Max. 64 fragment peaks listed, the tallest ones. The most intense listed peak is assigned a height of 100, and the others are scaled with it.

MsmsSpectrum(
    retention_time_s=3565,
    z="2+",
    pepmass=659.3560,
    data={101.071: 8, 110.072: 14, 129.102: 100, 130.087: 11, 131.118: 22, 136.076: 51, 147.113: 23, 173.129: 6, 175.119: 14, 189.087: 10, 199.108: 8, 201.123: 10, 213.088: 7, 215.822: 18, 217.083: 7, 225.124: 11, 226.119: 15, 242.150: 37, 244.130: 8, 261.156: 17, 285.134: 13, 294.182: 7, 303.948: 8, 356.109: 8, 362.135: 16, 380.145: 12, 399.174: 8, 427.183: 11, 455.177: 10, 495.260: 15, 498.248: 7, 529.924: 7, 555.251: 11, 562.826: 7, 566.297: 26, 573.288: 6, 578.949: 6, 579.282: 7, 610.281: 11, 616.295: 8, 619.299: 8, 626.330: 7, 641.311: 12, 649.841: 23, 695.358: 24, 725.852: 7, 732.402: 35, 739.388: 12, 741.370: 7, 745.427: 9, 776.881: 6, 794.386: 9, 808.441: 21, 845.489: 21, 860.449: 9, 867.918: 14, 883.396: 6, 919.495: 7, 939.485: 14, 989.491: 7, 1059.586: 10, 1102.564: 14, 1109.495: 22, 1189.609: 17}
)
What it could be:
1) KSLEDQVETLR | 90%
Modifications: none | Calculated mass: 1316.6936 Da | Mass error: +2.9 ppm | Bonds covered: 5 of 10 | Source protein: Glucosidase 2 subunit beta (Prkcsh, O08795) | Protein positions: 167-177 | Species: Mus musculus | Precursor neutral mass: 1316.697 Da
Annotated peaks: y10 = 1189.61; y1 = 175.12; y7 = 860.45; y6 = 745.43; Imm-Q = 101.07; b2-NH3 = 199.11; y8 = 989.49; b5 = 573.29
Further peaks fit a co-eluting peptide: LQFHNVKPEC[Carbamidomethyl]LDAYNK, 3+, precursor 659.33. Ions: y1 = 147.11; b2 = 242.15; y2 = 261.16; y4 = 495.26; y5 = 610.28; b6 = 739.39; y7 = 883.40; y9 = 1109.50

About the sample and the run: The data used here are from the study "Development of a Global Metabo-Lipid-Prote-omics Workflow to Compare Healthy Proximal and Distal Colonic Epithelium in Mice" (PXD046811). The sample was obtained from Mus musculus. Sample conditions: genotype: wild type; health: healthy. The sample was digested using trypsin. Fragment spectra were generated by HCD and measured on Q Exactive HF-X.